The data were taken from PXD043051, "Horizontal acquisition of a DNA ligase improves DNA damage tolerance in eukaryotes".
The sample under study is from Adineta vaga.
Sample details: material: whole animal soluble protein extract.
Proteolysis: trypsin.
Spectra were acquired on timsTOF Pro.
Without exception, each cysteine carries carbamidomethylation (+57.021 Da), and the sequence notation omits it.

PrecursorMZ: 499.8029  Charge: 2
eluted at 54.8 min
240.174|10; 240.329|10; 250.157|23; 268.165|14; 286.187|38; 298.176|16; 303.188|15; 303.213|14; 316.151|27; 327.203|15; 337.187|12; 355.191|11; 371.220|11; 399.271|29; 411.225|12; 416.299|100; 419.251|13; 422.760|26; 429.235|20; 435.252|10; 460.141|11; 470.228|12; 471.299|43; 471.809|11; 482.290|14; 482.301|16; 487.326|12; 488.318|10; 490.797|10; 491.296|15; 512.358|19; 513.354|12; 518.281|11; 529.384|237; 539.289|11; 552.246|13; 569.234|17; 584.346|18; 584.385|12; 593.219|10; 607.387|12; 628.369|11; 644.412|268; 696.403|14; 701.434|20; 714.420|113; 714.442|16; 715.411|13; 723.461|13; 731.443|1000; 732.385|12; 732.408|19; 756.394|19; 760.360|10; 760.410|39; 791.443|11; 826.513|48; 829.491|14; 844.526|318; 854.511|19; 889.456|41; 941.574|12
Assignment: GPISDILKR (prob. 0.99)
PTMs: none | Molecular formula: C44H79N13O13 | Precursor error: -0.8 ppm | Backbone bonds with an ion: 7 of 8 | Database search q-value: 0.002 | Neutral mass: 997.591 Da | Peptide ends: one end was not made by the enzyme
Fragment assignments:
ion	m/z
a3	240.17
b3-H2O	250.16
b3	268.17
y2-NH3	286.19
PIS internal	298.18
y2	303.21
ISD internal	316.15
a4	327.20
b4-H2O	337.19
b4	355.19
y3-NH3	399.27
y3	416.30
y7²⁺	422.76
ISDI internal	429.24
b5	470.23
y8²⁺	471.30
p-H2O²⁺	490.80
p-NH3²⁺	491.30
y4-NH3	512.36
y4	529.38
y5	644.41
b7	696.40
y6-NH3	714.42
y6	731.44
y7-H2O	826.51
y7	844.53
y8	941.57